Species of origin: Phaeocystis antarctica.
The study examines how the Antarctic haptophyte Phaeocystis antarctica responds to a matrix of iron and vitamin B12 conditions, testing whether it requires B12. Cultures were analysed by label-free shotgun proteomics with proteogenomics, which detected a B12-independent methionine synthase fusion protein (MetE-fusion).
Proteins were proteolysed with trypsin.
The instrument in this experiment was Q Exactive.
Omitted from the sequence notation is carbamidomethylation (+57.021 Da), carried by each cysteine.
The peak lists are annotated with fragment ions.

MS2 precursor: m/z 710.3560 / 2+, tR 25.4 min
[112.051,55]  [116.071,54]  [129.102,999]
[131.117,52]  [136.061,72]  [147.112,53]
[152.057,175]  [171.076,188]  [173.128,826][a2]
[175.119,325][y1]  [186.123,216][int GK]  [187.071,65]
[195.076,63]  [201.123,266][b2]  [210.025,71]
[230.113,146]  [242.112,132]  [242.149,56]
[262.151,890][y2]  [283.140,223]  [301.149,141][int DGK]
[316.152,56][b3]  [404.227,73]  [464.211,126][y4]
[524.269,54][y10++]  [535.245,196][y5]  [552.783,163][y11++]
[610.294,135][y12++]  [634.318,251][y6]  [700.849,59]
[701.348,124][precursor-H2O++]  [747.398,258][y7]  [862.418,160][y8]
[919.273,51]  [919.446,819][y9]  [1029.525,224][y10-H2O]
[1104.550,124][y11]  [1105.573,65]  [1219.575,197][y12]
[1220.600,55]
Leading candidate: SIDGKGDIVASDSR, 99%
Modifications: none
Precursor mass error: -1.9 ppm
Cleavages seen: 11 of 13
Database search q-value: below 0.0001
Taxon: Phaeocystis antarctica
Neutral mass: 1418.697 Da